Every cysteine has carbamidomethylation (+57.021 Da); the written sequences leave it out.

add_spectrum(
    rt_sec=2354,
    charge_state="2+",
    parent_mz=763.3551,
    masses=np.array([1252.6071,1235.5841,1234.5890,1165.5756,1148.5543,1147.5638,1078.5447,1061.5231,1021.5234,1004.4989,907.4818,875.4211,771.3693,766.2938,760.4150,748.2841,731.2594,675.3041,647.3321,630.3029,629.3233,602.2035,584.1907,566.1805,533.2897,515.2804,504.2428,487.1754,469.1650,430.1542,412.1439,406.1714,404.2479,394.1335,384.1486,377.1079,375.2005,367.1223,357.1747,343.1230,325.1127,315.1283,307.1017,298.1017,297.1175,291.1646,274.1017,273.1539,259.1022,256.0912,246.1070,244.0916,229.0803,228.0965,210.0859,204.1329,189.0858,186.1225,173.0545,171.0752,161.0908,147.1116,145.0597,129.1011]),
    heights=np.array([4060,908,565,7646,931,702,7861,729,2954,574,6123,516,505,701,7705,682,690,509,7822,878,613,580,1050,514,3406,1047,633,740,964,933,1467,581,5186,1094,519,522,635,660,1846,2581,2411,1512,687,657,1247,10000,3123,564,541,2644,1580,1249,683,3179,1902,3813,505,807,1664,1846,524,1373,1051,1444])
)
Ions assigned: 129.1011 y1-18 | 145.0597 a2 | 147.1116 y1 | 161.0908 TS-28 internal | 171.0752 TS-18 internal | 173.0545 b2 | 186.1225 y2-18 | 189.0858 TS internal | 204.1329 y2 | 244.0916 NE internal | 246.1070 a3 | 256.0912 b3-18 | 259.1022 SGN internal | 273.1539 y3-18 | 274.1017 b3 | 291.1646 y3 | 343.1230 b4-18 | 357.1747 LNE internal | 375.2005 NFL internal | 404.2479 y4 | 406.1714 SGNF internal | 430.1542 b5-18 | 487.1754 b6-18 | 504.2428 FLNE internal | 515.2804 y5-18 | 533.2897 y5 | 602.2035 b7-17 | 629.3233 y6-18 | 630.3029 y6-17 | 647.3321 y6 | 748.2841 b8-18 | 760.4150 y7 | 766.2938 b8 | 907.4818 y8 | 1004.4989 y9-17 | 1021.5234 y9 | 1061.5231 y10-17 | 1078.5447 y10 | 1147.5638 y11-18 | 1148.5543 y11-17 | 1165.5756 y11 | 1234.5890 y12-18 | 1235.5841 y12-17 | 1252.6071 y12
Peptide: N[Deamidated]GTSSGNFLNELSGK 0.98
Chemical formula: C63H100N18O26
Precursor error: -6.5 ppm
Bonds covered: 13 of 14
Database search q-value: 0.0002
Protein's organism: Flavobacterium johnsoniae
Observed mass: 1524.696 Da
Stretches of unproven order: N1-G2

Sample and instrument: Sampled organism(s): Flavobacterium johnsoniae UW101. Recorded for this sample: strain: UW101; material: soluble fraction; extract: SDS-PAGE gel bands, trypsin digest. Digestion: trypsin. The spectra were recorded on Orbitrap Fusion Lumos.